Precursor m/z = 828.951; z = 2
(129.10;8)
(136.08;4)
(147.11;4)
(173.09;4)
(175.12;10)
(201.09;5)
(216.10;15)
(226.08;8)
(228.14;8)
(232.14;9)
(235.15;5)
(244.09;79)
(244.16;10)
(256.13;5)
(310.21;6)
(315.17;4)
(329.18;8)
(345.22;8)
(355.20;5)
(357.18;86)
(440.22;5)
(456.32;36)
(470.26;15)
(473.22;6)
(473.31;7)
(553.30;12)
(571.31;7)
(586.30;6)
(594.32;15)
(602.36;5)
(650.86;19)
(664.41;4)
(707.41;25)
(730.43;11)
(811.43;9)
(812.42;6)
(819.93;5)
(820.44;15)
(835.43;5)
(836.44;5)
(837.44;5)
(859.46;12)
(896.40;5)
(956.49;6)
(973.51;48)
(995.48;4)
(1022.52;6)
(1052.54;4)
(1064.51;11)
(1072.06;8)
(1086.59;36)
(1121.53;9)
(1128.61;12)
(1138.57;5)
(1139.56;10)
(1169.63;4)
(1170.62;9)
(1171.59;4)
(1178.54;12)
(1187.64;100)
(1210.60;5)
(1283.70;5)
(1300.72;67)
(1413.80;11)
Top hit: NEIITLNEQEKLGR
Confidence: confident
Competing matches: nothing close
PTMs: none | Species: Cellulophaga lytica | Observed mass: 1655.887 Da
What each peak is: 175.12 = y1 | 216.10 = a2 | 226.08 = b2-H2O | 228.14 = int LN | 232.14 = y2 | 244.09 = b2 | 329.18 = a3 | 345.22 = y3 | 357.18 = b3 | 470.26 = b4 | 553.30 = b5-H2O | 571.31 = b5 | 594.32 = y10^2+ | 602.36 = y5 | 650.86 = y11^2+ | 707.41 = y12^2+ | 730.43 = y6 | 820.44 = p-NH3^2+ | 859.46 = y7 | 956.49 = y8-NH3 | 973.51 = y8 | 1086.59 = y9 | 1169.63 = y10-H2O | 1170.62 = y10-NH3 | 1187.64 = y10 | 1283.70 = y11-NH3 | 1300.72 = y11 | 1413.80 = y12

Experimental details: The study's record names Cellulophaga lytica and Pseudosulfitobacter pseudonitzschiae. Sample conditions: material: cells from agar colonies; medium: RMAR agar (1.2% agar). Digestion was done with trypsin. Data were collected with HCD fragmentation on Orbitrap Exploris 480.